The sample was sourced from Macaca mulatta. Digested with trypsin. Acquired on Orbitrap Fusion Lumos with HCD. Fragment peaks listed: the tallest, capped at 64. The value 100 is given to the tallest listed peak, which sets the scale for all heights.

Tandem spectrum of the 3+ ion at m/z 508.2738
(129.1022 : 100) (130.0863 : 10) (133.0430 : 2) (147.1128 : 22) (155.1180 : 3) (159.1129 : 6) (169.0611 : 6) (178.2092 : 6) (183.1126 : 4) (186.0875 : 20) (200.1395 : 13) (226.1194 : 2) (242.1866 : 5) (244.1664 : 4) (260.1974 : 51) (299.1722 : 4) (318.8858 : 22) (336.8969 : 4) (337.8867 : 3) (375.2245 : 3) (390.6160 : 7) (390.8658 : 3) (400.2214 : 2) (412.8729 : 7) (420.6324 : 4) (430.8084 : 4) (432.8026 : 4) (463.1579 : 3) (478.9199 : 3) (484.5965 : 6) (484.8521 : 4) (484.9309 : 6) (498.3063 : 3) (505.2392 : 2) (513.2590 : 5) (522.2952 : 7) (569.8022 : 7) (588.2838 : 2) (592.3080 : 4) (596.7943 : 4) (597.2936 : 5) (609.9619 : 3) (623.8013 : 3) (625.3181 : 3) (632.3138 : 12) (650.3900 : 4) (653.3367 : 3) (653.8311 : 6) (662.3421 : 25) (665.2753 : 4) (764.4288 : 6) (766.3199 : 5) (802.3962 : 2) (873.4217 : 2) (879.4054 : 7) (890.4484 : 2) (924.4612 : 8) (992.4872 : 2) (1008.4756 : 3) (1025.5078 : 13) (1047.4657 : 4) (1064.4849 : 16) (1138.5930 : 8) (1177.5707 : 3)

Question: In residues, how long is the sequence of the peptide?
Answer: A total of 13 residues.

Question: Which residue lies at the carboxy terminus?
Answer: Residue: lysine (K).

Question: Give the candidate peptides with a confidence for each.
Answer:
- AKGQLTC[Carbamidomethyl]NKFDLK: high

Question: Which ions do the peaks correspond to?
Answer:
129.1022: y(1)-H2O
130.0863: y(1)-NH3
133.0430: imm(C(cam))
147.1128: y(1)
183.1126: b(2)-NH3
186.0875: int(GQ)
200.1395: b(2)
242.1866: y(2)-H2O
260.1974: y(2)
299.1722: int(GQL)
375.2245: y(3)
400.2214: int(GQLT)
484.5965: y(12)³⁺
484.9309: y(12)³⁺ 13C
498.3063: b(5)
505.2392: int(NKFD)
513.2590: y(8)²⁺
522.2952: y(4)
569.8022: y(9)²⁺
623.8013: b(11)-NH3²⁺
625.3181: y(10)-NH3²⁺
632.3138: b(11)²⁺
650.3900: y(5)
653.3367: y(11)-H2O²⁺
653.8311: y(11)-NH3²⁺
662.3421: y(11)²⁺
764.4288: y(6)
873.4217: b(8)
924.4612: y(7)
1008.4756: y(8)-NH3
1025.5078: y(8)
1138.5930: y(9)